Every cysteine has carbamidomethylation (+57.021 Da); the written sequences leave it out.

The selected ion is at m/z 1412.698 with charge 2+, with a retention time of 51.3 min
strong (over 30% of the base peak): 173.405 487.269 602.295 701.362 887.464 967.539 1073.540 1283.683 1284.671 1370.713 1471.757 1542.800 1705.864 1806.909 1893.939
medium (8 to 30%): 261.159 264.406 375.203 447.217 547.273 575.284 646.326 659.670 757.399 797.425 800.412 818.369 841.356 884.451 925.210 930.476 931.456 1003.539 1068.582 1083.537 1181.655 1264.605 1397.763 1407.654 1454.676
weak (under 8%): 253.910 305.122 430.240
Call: FLNAQ[Deamidated]AGDLSTYATSPIWSVVDGPWK (likely) / FLN[Deamidated]AQAGDLSTYATSPIWSVVDGPWK (unlikely)
Too few site-determining ions to place the modification firmly.
Protein's organism: Ferrimicrobium acidiphilum
Matched peaks, taking the likeliest candidate: 487.269 y_4 | 602.295 y_5 | 701.362 y_6 | 887.464 y_8 | 1073.540 y_9 | 1283.683 y_11 | 1370.713 y_12 | 1471.757 y_13 | 1542.800 y_14 | 1705.864 y_15 | 1806.909 y_16 | 1893.939 y_17 | 261.159 b_2 | 375.203 b_3 | 575.284 b_5 | 646.326 b_6 | 818.369 b_8 | 931.456 b_9 | 1454.676 b_14

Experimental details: The sample originates from Ferrimicrobium acidiphilum DSM 19497. Recorded for this sample: strain: DSM 19497; material: cells. Protease for the digest: trypsin. Note that the data were acquired on Orbitrap Fusion with HCD fragmentation.